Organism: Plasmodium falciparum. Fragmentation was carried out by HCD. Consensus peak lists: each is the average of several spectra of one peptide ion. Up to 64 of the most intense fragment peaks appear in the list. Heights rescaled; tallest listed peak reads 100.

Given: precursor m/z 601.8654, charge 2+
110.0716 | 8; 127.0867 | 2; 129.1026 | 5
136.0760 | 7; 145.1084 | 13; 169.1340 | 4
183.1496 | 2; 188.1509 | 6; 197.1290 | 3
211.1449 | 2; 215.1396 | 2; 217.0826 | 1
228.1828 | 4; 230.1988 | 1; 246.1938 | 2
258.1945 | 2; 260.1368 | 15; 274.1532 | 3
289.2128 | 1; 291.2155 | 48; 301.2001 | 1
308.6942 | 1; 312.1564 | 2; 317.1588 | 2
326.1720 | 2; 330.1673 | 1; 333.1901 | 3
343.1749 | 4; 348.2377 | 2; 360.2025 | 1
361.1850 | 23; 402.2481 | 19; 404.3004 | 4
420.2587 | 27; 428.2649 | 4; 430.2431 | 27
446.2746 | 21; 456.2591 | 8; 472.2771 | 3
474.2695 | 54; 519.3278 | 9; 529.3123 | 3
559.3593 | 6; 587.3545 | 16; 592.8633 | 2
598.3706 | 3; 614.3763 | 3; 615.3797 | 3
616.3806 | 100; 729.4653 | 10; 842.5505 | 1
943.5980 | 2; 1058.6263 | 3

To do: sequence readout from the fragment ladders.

The precursor at m/z 601.8654, charge 2+, has a neutral mass of 1201.716 Da.

The y series goes from the C-terminus, and its starting value is water plus a proton (19.018):
y1 291.2155: +272.1977 = K(+144.10)
y2 420.2587: +129.0432 = E
y3 519.3278: +99.0691 = V
y4 616.3806: +97.0528 = P
y5 729.4653: +113.0847 = L/I
y6 842.5505: +113.0852 = L/I
y7 943.5980: +101.0475 = T
What remains between the final y ion and the whole peptide (MH+)? 259.13 = D with the terminal +144.10

b series (read from the N-terminus; start 1.007, a proton):
b1 260.1368: +259.1295 = D with the terminal +144.10
b2 361.1850: +101.0482 = T
b3 474.2695: +113.0845 = L/I
b4 587.3545: +113.0850 = L/I

We match the spectrum to [iTRAQ4plex]-DTLIPVEK[iTRAQ4plex], calculated mass 1201.716 Da. The ladders do not distinguish L from I.

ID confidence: 99%
Peak identities:
  291.2155 y1
  420.2587 y2
  519.3278 y3
  616.3806 y4
  308.6942 y4++
  729.4653 y5
  842.5505 y6
  943.5980 y7
  260.1368 b1
  361.1850 b2
  474.2695 b3
  587.3545 b4
  402.2481 y2-H2O
  598.3706 y4-H2O
  343.1749 b2-H2O
  456.2591 b3-H2O
  333.1901 a2
  446.2746 a3
  559.3593 a4
  592.8633 p-H2O++
  169.1340 internal PV-CO
  183.1496 internal IP-CO
  197.1290 internal PV
  211.1449 internal IP
  215.1396 internal TL
  326.1720 internal PVE
  145.1084 whole tag